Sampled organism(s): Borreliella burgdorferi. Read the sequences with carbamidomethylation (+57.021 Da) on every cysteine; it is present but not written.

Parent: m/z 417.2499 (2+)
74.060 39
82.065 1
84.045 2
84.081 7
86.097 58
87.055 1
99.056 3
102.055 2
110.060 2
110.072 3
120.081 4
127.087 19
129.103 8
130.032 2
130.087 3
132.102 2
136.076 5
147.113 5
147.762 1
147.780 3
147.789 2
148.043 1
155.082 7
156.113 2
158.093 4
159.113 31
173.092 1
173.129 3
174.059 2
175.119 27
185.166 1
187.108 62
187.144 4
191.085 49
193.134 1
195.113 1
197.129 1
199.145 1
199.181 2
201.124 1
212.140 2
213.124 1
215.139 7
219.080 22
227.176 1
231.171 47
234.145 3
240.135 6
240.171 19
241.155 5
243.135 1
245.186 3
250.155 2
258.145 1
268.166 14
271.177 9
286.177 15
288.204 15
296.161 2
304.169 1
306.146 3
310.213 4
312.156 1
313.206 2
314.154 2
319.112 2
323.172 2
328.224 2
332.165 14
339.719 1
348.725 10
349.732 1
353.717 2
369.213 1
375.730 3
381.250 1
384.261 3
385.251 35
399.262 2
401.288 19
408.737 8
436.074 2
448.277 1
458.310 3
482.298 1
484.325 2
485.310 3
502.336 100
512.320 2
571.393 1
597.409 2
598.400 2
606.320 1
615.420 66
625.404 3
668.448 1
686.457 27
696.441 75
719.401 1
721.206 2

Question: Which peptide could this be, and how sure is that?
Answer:
1. M[Oxidation]AITLLR: confident, 99%

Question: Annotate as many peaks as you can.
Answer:
* 74.060 = immonium T
* 86.097 = immonium L/I
* 155.082 = b2-CH4SO
* 158.093 = y1-NH3
* 175.119 = y1
* 187.144 = internal-IT-CO
* 191.085 = a2
* 197.129 = internal-IT-H2O
* 199.181 = internal-LL-CO
* 215.139 = internal-IT
* 219.080 = b2
* 227.176 = internal-LL
* 268.166 = b3-CH4SO
* 271.177 = y2-NH3
* 286.177 = internal-AIT
* 288.204 = y2
* 304.169 = a3
* 310.213 = internal-ITL-H2O
* 314.154 = b3-H2O
* 328.224 = internal-ITL
* 332.165 = b3
* 369.213 = b4-CH4SO
* 384.261 = y3-NH3
* 385.251 = prec-CH4SO++
* 399.262 = internal-AITL
* 401.288 = y3
* 408.737 = prec-NH3++
* 482.298 = b5-CH4SO
* 484.325 = y4-H2O
* 485.310 = y4-NH3
* 502.336 = y4
* 597.409 = y5-H2O
* 598.400 = y5-NH3
* 615.420 = y5
* 668.448 = y6-H2O
* 686.457 = y6

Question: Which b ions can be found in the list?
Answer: b2 and b3.

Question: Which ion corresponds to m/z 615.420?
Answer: m/z 615.420 corresponds to y5, i.e. the last 5 residues (ITLLR), charge 1+.

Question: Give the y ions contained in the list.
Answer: y1, y2, y3, y4, y5 and y6.